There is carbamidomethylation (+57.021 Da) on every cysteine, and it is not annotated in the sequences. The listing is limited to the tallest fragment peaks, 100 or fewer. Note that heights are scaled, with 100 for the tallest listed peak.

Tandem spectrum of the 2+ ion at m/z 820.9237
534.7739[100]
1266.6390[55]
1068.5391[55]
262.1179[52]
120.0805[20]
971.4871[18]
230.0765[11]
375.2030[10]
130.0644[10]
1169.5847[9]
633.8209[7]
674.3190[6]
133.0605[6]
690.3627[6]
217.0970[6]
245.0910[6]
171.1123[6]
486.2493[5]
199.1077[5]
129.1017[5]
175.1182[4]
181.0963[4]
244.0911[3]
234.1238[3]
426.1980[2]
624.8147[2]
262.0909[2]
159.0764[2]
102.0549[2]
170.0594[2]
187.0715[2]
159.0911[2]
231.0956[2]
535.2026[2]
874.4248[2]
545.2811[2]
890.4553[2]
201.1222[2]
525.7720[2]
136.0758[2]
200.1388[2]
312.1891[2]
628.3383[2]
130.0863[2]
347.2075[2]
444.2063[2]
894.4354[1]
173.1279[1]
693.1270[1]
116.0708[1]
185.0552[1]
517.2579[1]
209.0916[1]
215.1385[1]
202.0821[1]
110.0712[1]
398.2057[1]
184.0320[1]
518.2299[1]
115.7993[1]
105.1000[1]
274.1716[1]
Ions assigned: 175.1182 y1, 545.2811 y4, 674.3190 y5, 971.4871 y8, 486.2493 y8++, 1068.5391 y9, 534.7739 y9++, 1169.5847 y10, 1266.6390 y11, 633.8209 y11++, 690.3627 y12++, 262.1179 b2, 375.2030 b3, 525.7720 y9-H2O++, 624.8147 y11-H2O++, 245.0910 b2-NH3, 234.1238 a2, 347.2075 a3, 171.1123 internal-PT-CO, 173.1279 internal-TV-CO, 181.0963 internal-PT-H2O, 199.1077 internal-PT, 201.1222 internal-TV, 244.0911 internal-EN, 312.1891 internal-LPT, 444.2063 internal-TVEN, 102.0549 imm. E, 120.0805 imm. F
Top hit: FNLPTPPTVENQQR
Match confidence: confident
Alternative assignments: none found
PTMs: none | Elemental formula: C72H113N21O23 | Calculated monoisotopic mass: 1639.8318 Da | Error: +0.6 ppm | Explained intensity: 82% | Bond coverage: 8 of 13 | Organism: Homo sapiens | Neutral mass: 1639.833 Da | Residues the ladder does not order: F1-N2, P7-V9, N11-Q13

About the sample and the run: Biological source: Homo sapiens. Sample conditions: fraction: 09. Protease for the digest: trypsin. Precursor fragmentation: HCD.